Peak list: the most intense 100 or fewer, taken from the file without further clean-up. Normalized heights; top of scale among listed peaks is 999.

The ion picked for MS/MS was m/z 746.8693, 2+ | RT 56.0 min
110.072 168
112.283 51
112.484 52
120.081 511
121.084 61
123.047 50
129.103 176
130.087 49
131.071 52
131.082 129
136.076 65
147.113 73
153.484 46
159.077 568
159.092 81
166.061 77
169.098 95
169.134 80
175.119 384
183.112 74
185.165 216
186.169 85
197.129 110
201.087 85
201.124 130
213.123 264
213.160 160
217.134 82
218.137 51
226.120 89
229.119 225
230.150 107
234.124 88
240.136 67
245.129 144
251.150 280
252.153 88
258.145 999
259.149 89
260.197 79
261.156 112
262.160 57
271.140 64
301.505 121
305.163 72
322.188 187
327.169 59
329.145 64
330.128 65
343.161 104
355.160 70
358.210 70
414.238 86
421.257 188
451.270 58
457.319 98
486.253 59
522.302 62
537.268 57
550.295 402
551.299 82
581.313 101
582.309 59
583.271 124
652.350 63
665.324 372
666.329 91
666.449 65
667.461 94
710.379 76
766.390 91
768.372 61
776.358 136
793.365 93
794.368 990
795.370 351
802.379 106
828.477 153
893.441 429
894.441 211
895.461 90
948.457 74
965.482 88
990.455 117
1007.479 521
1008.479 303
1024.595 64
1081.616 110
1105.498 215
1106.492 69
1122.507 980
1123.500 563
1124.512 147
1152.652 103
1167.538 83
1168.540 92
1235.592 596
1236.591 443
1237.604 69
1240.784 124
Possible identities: {"TGVLDNVEDEVFR": "99%"}
Mods: none
Molecular formula: C64H101N17O24
Monoisotopic mass: 1491.7205 Da
Precursor error: +2.3 ppm
Cleavages seen: 11 of 12
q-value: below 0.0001
Observed mass: 1491.724 Da
Order taken from the database: T1-G2
Peak identities: b3 at 258.145, y6 at 794.368, y9 at 1122.507, y10 at 1235.592, b2 at 159.077, y8 at 1007.479, imm. F at 120.081, y10 13C at 1236.591, y7 at 893.441, y4 at 550.295, y1 at 175.119, y5 at 665.324, y6 13C at 795.370, y8 13C at 1008.479, internal LD at 229.119, internal VL-CO at 185.165, y7 13C at 894.441, y3 at 421.257, y2 at 322.188, internal VL at 213.160, y6-H2O at 776.358, internal LD-CO at 201.124, a2 at 131.082, b6-NH3 at 583.271, y8-NH3 at 990.455, a3 at 230.150, internal LDN at 343.161, y5 13C at 666.329, b3 13C at 259.149, y4 13C at 551.299, y2-NH3 at 305.163, y10 13C2 at 1237.604, b3-H2O at 240.136, internal DNV at 329.145, imm. F 13C at 121.084, b5 at 486.253

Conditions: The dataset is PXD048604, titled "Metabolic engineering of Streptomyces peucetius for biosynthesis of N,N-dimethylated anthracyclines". Sampled organism(s): Streptomyces peucetius subsp. caesius. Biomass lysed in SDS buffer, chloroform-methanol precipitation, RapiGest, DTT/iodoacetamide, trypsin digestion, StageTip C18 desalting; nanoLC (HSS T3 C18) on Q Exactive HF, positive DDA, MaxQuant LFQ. The proteins were cleaved with trypsin. Which instrument and fragmentation? Q Exactive HF and HCD.